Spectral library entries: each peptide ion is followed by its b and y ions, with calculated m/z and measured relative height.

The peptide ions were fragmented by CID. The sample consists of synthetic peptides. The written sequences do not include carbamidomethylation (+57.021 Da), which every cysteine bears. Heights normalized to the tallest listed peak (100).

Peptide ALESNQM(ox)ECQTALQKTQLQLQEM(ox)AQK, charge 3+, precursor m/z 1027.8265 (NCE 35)
314.17:1.62 [b3]
346.21:8.72 [y3]
401.20:5.84 [b4]
432.22:4.16 [y7^2+]
493.24:17.24 [y4]
496.25:1.82 [y8^2+]
515.25:4.24 [b5]
622.29:29.52 [y5]
643.30:18.04 [b6]
667.34:12.51 [y11^2+]
731.39:37.50 [y12^2+]
750.35:43.33 [y6]
790.34:9.55 [b7]
795.42:39.01 [y13^2+]
851.96:73.00 [y14^2+]
863.43:69.43 [y7]
874.90:6.48 [b15^2+]
887.48:49.61 [y15^2+]
919.38:11.04 [b8]
925.42:17.76 [b16^2+]
938.00:69.48 [y16^2+]
989.45:47.29 [b17^2+]
991.49:100.00 [y8]
1002.03:64.01 [y17^2+]
1046.00:10.39 [b18^2+]
1079.41:4.01 [b9]
1082.05:68.80 [y18^2+]
1104.57:45.09 [y9]
1110.03:29.05 [b19^2+]
1146.57:88.77 [y19^2+]
1166.57:15.26 [b20^2+]
1207.47:10.60 [b10]
1220.09:85.21 [y20^2+]
1230.60:10.43 [b21^2+]
1232.63:26.05 [y10]
1284.12:40.23 [y21^2+]
1308.52:10.88 [b11]
1333.68:38.60 [y11]
1341.14:42.31 [y22^2+]
1368.64:29.17 [b23^2+]
1379.56:18.51 [b12]
1384.65:85.30 [y23^2+]
1449.18:22.69 [y24^2+]
1468.18:19.17 [b25^2+]
1492.64:14.47 [b13]
1620.70:12.35 [b14]
1702.92:0.98 [y14]
1748.79:1.32 [b15]
1849.84:1.05 [b16]

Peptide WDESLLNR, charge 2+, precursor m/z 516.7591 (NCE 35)
175.12:5.10 [y1]
258.17:0.73 [y4^2+]
289.16:31.30 [y2]
302.11:37.35 [b2]
366.21:1.03 [y6^2+]
402.25:72.95 [y3]
431.16:22.58 [b3]
518.19:0.17 [b4]
602.36:46.88 [y5]
631.27:17.82 [b5]
731.40:100.00 [y6]
744.36:10.35 [b6]
846.43:23.54 [y7]
858.40:3.08 [b7]

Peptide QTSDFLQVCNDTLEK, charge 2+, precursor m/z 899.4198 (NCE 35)
276.16:2.60 [y2]
317.15:0.14 [b3]
389.24:5.27 [y3]
432.17:1.40 [b4]
440.20:0.13 [y7^2+]
490.29:7.71 [y4]
553.76:0.78 [y9^2+]
579.24:3.67 [b5]
605.31:6.71 [y5]
610.30:0.95 [y10^2+]
683.84:3.19 [y11^2+]
692.33:7.64 [b6]
719.36:16.22 [y6]
741.35:1.42 [y12^2+]
784.87:9.22 [y13^2+]
820.38:12.55 [b7]
835.39:2.69 [y14^2+]
879.39:100.00 [y7]
919.45:8.36 [b8]
978.46:73.88 [y8]
1079.48:2.00 [b9]
1106.51:68.85 [y9]
1193.53:2.03 [b10]
1219.60:33.69 [y10]
1308.55:3.47 [b11]
1366.67:10.86 [y11]
1409.60:1.25 [b12]
1481.69:4.44 [y12]
1522.68:3.57 [b13]
1568.73:9.52 [y13]
1651.73:5.70 [b14]
1669.77:0.43 [y14]

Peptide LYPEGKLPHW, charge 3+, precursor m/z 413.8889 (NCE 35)
205.10:1.82 [y1]
220.11:0.09 [y3^2+]
276.65:0.32 [y4^2+]
277.15:10.22 [b2]
342.16:0.32 [y2]
344.69:0.08 [b6^2+]
369.21:5.05 [y6^2+]
374.21:0.15 [b3]
401.23:0.89 [b7^2+]
433.73:0.12 [y7^2+]
439.21:0.35 [y3]
449.76:0.05 [b8^2+]
482.26:100.00 [y8^2+]
503.25:2.40 [b4]
518.28:1.87 [b9^2+]
552.29:0.36 [y4]
560.27:0.04 [b5]
563.79:5.22 [y9^2+]
680.39:0.10 [y5]
688.37:0.10 [b6]
737.41:0.61 [y6]
801.45:0.01 [b7]
866.45:0.09 [y7]
898.50:0.01 [b8]
963.50:0.01 [y8]

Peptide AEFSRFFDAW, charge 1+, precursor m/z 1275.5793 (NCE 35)
435.19:0.21 [b4]
538.23:0.50 [y4]
591.29:4.13 [b5]
685.30:0.59 [y5]
738.36:0.74 [b6]
841.40:0.65 [y6]
885.43:1.45 [b7]
928.43:7.56 [y7]
1000.45:100.00 [b8]
1071.49:6.37 [b9]
1075.50:12.61 [y8]

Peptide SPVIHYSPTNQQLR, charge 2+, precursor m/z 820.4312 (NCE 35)
284.16:6.35 [b3]
288.20:1.04 [y2]
397.24:5.94 [b4]
416.26:2.12 [y3]
428.74:0.44 [y7^2+]
441.23:0.19 [b8^2+]
472.25:0.22 [y8^2+]
491.75:0.06 [b9^2+]
534.30:14.59 [b5]
544.32:3.05 [y4]
548.77:0.17 [b10^2+]
553.78:0.39 [y9^2+]
612.80:0.77 [b11^2+]
622.31:51.90 [y10^2+]
658.36:1.98 [y5]
676.83:0.40 [b12^2+]
678.85:46.95 [y11^2+]
697.37:39.18 [b6]
728.39:12.74 [y12^2+]
733.38:1.23 [b13^2+]
759.41:2.33 [y6]
776.92:4.57 [y13^2+]
784.40:21.90 [b7]
856.46:58.59 [y7]
881.45:0.68 [b8]
943.50:100.00 [y8]
982.50:0.76 [b9]
1096.54:1.31 [b10]
1106.56:86.52 [y9]
1224.60:1.40 [b11]
1243.62:51.76 [y10]
1352.66:0.74 [b12]
1356.70:8.72 [y11]
1455.77:1.29 [y12]
1465.74:3.88 [b13]

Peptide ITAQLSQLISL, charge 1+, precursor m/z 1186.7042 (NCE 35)
414.23:4.06 [b4]
445.30:0.80 [y4]
527.32:2.69 [b5]
573.36:1.09 [y5]
614.35:4.98 [b6]
660.39:3.67 [y6]
742.41:9.50 [b7]
773.48:14.03 [y7]
855.49:35.21 [b8]
901.54:7.18 [y8]
968.58:100.00 [b9]
972.57:8.06 [y9]
1055.61:60.16 [b10]
1073.62:4.28 [y10]